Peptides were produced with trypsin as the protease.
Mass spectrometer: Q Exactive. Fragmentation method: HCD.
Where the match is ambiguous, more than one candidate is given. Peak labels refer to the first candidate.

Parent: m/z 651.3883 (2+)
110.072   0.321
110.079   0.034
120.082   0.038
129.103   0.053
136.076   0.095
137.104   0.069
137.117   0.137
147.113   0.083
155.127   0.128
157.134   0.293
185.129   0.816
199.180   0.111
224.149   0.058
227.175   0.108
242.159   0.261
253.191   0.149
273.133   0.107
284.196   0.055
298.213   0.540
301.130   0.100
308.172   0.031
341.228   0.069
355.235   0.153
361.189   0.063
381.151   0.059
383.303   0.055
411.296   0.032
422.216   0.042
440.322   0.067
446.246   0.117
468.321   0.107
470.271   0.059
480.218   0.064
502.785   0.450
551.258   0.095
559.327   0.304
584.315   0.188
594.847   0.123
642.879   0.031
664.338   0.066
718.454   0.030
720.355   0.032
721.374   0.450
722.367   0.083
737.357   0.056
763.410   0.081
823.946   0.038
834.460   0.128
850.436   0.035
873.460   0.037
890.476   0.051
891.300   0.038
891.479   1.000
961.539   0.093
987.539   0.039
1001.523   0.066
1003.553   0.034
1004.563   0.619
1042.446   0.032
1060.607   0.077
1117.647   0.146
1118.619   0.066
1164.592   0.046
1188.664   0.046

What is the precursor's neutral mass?
(m/z − 1.00728) × 2 = 1300.762 Da.

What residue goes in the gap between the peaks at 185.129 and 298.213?
gap=113.084; residue=leucine or isoleucine (L/I); residue mass=113.084

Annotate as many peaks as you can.
155.127: y1, 242.159: y2, 341.228: y3, 470.271: y4, 584.315: y5, 721.374: y6, 361.189: y6++, 834.460: y7, 891.479: y8, 446.246: y8++, 1004.563: y9, 502.785: y9++, 1117.647: y10, 559.327: y10++, 594.847: y11++, 185.129: b2, 298.213: b3, 411.296: b4, 468.321: b5, 961.539: b9, 1060.607: b10, 137.117: y1-H2O, 224.149: y2-H2O, 873.460: y8-H2O, 987.539: y9-NH3, 157.134: a2, 383.303: a4, 440.322: a5, 642.879: parent-NH3++, 199.180: internal-IL-CO, 227.175: internal-IL, 284.196: internal-ILG, 308.172: internal-GIH, 355.235: internal-AILG, 381.151: internal-HNE, 422.216: internal-GIHN, 480.218: internal-HNEV, 110.072: imm. H

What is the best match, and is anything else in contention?
LAILGIHNEVSK[+8.0142] [firm, 99%]

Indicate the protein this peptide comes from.
Alpha-actinin-1 (ACTN1, P12814), residues 566 to 577.

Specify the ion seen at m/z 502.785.
That's y9++ at m/z 502.785, in other words the last 9 residues (LGIHNEVSK), charge 2+.